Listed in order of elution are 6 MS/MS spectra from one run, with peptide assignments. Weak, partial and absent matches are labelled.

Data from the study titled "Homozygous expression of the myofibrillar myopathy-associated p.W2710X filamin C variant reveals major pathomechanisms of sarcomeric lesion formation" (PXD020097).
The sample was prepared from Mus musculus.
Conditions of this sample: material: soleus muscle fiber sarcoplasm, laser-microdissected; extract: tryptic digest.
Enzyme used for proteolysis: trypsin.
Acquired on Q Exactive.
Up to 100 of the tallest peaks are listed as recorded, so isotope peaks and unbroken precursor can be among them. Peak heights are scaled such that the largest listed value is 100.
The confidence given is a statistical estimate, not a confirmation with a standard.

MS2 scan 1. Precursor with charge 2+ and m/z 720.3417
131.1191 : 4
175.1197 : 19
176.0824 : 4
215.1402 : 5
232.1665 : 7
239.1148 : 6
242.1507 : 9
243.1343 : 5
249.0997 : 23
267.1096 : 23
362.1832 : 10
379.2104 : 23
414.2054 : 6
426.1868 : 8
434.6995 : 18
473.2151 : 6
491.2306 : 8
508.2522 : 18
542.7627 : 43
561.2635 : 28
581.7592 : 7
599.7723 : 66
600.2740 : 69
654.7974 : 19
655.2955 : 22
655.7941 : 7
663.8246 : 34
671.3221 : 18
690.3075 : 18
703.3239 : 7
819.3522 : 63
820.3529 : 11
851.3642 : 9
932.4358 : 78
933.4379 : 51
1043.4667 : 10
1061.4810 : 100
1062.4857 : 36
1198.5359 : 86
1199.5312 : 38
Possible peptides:
  IQHELEEAEE(+57.02)R [0.25]
  IQHELEEAE(+57.02)ER [0.25]
  LQHELEEAE(+57.02)ER [0.25]
Matched peaks under the best match: {"175.1197": "y1", "561.2635": "y4", "690.3075": "y5", "819.3522": "y6", "932.4358": "y7", "1061.4810": "y8", "1198.5359": "y9", "599.7723": "y9++", "242.1507": "b2", "379.2104": "b3", "508.2522": "b4", "1043.4667": "y8-H2O", "654.7974": "y10-H2O++", "362.1832": "b3-NH3", "491.2306": "b4-NH3", "215.1402": "internal EL-CO", "239.1148": "internal HE-CO", "243.1343": "internal EL", "249.0997": "internal HE-H2O", "267.1096": "internal HE", "600.2740": "y9++ M+1", "655.2955": "y10-H2O++ M+1", "655.7941": "y10-H2O++ M+2", "820.3529": "y6 M+1", "933.4379": "y7 M+1", "1062.4857": "y8 M+1", "1199.5312": "y9 M+1"}

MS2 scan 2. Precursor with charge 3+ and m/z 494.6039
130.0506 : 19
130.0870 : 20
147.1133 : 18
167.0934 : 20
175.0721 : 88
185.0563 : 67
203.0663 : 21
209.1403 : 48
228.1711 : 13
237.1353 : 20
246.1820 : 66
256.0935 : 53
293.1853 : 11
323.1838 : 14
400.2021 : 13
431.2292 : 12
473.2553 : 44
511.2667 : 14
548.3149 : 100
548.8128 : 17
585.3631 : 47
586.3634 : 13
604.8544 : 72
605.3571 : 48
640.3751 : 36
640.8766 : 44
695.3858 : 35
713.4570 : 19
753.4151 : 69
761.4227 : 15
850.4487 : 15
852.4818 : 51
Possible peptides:
  DSALSTH(+57.02)KPIEVK [0.70]
Matched peaks: {"147.1133": "y1", "246.1820": "y2", "585.3631": "y5", "293.1853": "y5++", "713.4570": "y6", "548.3149": "y9++", "604.8544": "y10++", "640.3751": "y11++", "203.0663": "b2", "130.0870": "y1-NH3", "228.1711": "y2-H2O", "185.0563": "b2-H2O", "256.0935": "b3-H2O", "175.0721": "a2", "323.1838": "internal H(+57.02)K", "511.2667": "internal STH(+57.02)K", "548.8128": "y9++ M+1", "586.3634": "y5 M+1", "605.3571": "y10++ M+1", "640.8766": "y11++ M+1"}

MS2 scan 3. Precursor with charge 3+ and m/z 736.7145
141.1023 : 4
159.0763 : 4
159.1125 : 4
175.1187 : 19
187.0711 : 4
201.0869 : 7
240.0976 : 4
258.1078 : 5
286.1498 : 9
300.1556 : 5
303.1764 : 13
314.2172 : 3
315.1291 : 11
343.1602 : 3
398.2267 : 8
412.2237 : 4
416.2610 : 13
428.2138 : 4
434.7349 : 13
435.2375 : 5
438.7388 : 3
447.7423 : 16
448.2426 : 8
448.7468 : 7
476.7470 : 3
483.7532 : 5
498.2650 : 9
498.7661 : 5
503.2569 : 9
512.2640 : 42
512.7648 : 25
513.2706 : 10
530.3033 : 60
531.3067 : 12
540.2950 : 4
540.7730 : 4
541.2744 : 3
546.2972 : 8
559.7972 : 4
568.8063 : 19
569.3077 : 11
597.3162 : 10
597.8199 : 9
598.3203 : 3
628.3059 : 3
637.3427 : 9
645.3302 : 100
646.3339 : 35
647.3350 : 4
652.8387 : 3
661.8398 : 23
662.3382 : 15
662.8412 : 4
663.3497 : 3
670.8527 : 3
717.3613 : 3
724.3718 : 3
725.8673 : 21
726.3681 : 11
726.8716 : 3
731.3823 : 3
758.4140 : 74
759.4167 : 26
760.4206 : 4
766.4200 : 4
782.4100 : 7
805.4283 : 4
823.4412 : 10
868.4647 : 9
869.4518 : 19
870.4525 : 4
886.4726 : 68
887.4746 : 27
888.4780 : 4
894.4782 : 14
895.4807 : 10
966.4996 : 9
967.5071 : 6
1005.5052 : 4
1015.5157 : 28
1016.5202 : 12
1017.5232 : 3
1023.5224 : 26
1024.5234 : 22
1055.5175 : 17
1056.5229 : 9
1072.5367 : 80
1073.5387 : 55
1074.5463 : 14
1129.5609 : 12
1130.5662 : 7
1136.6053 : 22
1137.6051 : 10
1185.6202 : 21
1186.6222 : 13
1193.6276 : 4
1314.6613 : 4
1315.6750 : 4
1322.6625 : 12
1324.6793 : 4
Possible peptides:
  (+57.02)-KKHADSVAELGEQIDNLQR [0.70]
Matched peaks: {"175.1187": "y1", "303.1764": "y2", "416.2610": "y3", "530.3033": "y4", "645.3302": "y5", "758.4140": "y6", "886.4726": "y7", "1015.5157": "y8", "1072.5367": "y9", "1185.6202": "y10", "1314.6613": "y11", "314.2172": "b2", "637.3427": "b5", "724.3718": "b6", "823.4412": "b7", "412.2237": "b7++", "894.4782": "b8", "447.7423": "b8++", "1023.5224": "b9", "512.2640": "b9++", "1136.6053": "b10", "568.8063": "b10++", "1193.6276": "b11", "597.3162": "b11++", "1322.6625": "b12", "661.8398": "b12++", "725.8673": "b13++", "782.4100": "b14++", "286.1498": "y2-NH3", "628.3059": "y5-NH3", "868.4647": "y7-H2O", "869.4518": "y7-NH3", "434.7349": "y7-H2O++", "1055.5175": "y9-NH3", "805.4283": "b7-H2O", "438.7388": "b8-H2O++", "1005.5052": "b9-H2O", "503.2569": "b9-H2O++", "559.7972": "b10-H2O++", "652.8387": "b12-H2O++", "159.0763": "internal AD-CO", "187.0711": "internal AD", "201.0869": "internal AE", "240.0976": "internal EQ-H2O", "258.1078": "internal EQ", "300.1556": "internal VAE", "315.1291": "internal GEQ", "343.1602": "internal IDN", "428.2138": "internal LGEQ", "435.2375": "y7-H2O++ M+1", "448.2426": "b8++ M+1", "448.7468": "b8++ M+2", "512.7648": "b9++ M+1", "513.2706": "b9++ M+2", "531.3067": "y4 M+1", "569.3077": "b10++ M+1", "597.8199": "b11++ M+1", "598.3203": "b11++ M+2", "646.3339": "y5 M+1", "647.3350": "y5 M+2", "662.3382": "b12++ M+1", "662.8412": "b12++ M+2", "726.3681": "b13++ M+1", "726.8716": "b13++ M+2", "759.4167": "y6 M+1", "760.4206": "y6 M+2", "870.4525": "y7-NH3 M+1", "887.4746": "y7 M+1", "888.4780": "y7 M+2", "895.4807": "b8 M+1", "1016.5202": "y8 M+1", "1017.5232": "y8 M+2", "1024.5234": "b9 M+1", "1056.5229": "y9-NH3 M+1", "1073.5387": "y9 M+1", "1074.5463": "y9 M+2", "1137.6051": "b10 M+1", "1186.6222": "y10 M+1", "1315.6750": "y11 M+1"}

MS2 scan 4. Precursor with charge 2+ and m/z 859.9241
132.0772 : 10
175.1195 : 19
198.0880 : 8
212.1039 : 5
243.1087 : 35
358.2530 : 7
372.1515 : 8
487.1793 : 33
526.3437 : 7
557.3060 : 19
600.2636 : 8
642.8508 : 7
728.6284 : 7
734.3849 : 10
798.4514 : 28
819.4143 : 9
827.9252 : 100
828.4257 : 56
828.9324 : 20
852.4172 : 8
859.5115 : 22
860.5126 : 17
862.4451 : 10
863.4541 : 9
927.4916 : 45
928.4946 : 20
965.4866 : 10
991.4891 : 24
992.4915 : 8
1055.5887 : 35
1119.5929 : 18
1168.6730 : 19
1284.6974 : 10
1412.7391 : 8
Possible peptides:
  (+57.02)-GQEDLKEQLAM(+15.99)VER [0.70]
Matched peaks: {"175.1195": "y1", "734.3849": "y6", "862.4451": "y7", "991.4891": "y8", "1119.5929": "y9", "243.1087": "b2", "372.1515": "b3", "487.1793": "b4", "600.2636": "b5", "557.3060": "y5-CH4SO", "798.4514": "y7-CH4SO", "927.4916": "y8-CH4SO", "1055.5887": "y9-CH4SO", "1168.6730": "y10-CH4SO", "1412.7391": "y12-CH4SO", "827.9252": "precursor-CH4SO++", "828.4257": "precursor-CH4SO++ M+1", "828.9324": "precursor-CH4SO++ M+2", "863.4541": "y7 M+1", "928.4946": "y8-CH4SO M+1", "992.4915": "y8 M+1"}

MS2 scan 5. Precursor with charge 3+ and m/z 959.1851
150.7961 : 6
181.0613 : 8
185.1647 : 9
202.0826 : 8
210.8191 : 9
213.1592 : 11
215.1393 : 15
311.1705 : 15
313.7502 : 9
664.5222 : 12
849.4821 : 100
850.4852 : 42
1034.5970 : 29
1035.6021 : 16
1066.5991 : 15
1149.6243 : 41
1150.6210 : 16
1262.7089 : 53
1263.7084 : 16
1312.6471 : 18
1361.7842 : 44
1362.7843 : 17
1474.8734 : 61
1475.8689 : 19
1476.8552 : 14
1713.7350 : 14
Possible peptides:
  LTNSAGEATETLNVIVLDK(+57.02)PGPPTGPVK [0.40]
Matched peaks: {"849.4821": "y9", "1034.5970": "y10", "1149.6243": "y11", "1262.7089": "y12", "1361.7842": "y13", "1474.8734": "y14", "1066.5991": "y20++", "215.1393": "b2", "311.1705": "b3-H2O", "185.1647": "internal VI-CO", "202.0826": "internal NS", "213.1592": "internal VI", "850.4852": "y9 M+1", "1035.6021": "y10 M+1", "1150.6210": "y11 M+1", "1263.7084": "y12 M+1", "1362.7843": "y13 M+1", "1475.8689": "y14 M+1"}

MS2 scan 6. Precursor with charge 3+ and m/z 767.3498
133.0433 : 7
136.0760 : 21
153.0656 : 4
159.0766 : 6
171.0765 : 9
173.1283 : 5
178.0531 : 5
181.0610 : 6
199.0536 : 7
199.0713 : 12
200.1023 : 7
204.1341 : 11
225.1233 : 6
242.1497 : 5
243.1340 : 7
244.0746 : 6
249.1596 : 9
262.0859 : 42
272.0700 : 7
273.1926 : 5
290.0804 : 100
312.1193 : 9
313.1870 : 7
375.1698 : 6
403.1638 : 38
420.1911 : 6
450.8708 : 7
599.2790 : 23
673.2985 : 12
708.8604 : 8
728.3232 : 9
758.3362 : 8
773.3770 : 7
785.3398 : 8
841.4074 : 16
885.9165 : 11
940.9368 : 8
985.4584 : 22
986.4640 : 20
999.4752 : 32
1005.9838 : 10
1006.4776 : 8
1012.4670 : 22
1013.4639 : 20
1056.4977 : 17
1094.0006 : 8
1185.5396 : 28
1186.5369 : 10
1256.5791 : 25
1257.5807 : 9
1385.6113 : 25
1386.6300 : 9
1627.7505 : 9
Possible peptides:
  C(+57.02)ELQAALEEAEASLE(+57.02)HEEGK [0.20]
  C(+57.02)ELQAALEEAE(+57.02)ASLEHEEGK [0.15]
  C(+57.02)EIQAALEEAE(+57.02)ASLEHEEGK [0.15]
Matched peaks under the best match: {"204.1341": "y2", "599.2790": "y5", "785.3398": "y6", "985.4584": "y8", "1056.4977": "y9", "1185.5396": "y10", "1256.5791": "y11", "1385.6113": "y12", "1627.7505": "y14", "1005.9838": "y18++", "290.0804": "b2", "403.1638": "b3", "673.2985": "b6", "940.9368": "y17-NH3++", "272.0700": "b2-H2O", "133.0433": "a1", "262.0859": "a2", "375.1698": "a3", "159.0766": "internal AS", "200.1023": "internal QA", "225.1233": "internal EL-H2O", "242.1497": "internal LQ", "243.1340": "internal EL", "313.1870": "internal LQA", "986.4640": "y8 M+1", "1006.4776": "y18++ M+1", "1186.5369": "y10 M+1", "1257.5807": "y11 M+1"}